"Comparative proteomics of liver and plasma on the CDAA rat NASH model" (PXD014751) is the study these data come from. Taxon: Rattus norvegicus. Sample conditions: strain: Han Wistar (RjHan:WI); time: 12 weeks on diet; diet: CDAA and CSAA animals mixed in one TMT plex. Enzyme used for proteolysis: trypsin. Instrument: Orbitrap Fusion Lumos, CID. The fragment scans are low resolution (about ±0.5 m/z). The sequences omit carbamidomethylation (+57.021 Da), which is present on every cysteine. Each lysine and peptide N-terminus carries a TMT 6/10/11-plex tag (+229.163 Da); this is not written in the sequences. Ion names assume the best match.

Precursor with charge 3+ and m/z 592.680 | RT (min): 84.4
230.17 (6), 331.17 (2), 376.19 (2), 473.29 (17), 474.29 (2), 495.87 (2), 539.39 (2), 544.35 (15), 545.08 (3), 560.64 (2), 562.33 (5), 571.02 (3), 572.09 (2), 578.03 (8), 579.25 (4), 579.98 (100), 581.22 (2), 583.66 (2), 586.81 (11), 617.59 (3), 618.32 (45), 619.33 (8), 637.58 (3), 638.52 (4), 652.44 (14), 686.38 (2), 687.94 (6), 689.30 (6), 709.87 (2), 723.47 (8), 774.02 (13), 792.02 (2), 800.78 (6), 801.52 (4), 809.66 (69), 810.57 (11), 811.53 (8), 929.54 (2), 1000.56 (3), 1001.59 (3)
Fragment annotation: y1 +K 376.19, y2 +P 473.29, y5(2+) +PCK 544.35, y6(2+) +A 579.98, y7(2+) +D 637.58, y8(2+) +T 687.94, y9(2+) +A 723.47, b1 +T 331.17, b4 +ATD 618.32, b5 +A 689.30, b8(2+) +PCK 652.44, parent-H2O(3+) 586.81, y2 13C 474.29, b4 13C 619.33
Proposed peptides:
- TATDAPCKPK [0.99]
Modified residues: only the fixed ones | Formula: C69[13C]12H137N16[15N]3O22S | Theoretical neutral mass: 1775.0220 Da | Matched intensity: 58% | Backbone bonds with an ion: 7 of 9 | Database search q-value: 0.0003 | From protein: Dipeptidyl peptidase 1 (Ctsc, P80067) | Position in protein: 324-333 | Taxon: Rattus norvegicus | Termini: one end was not made by the enzyme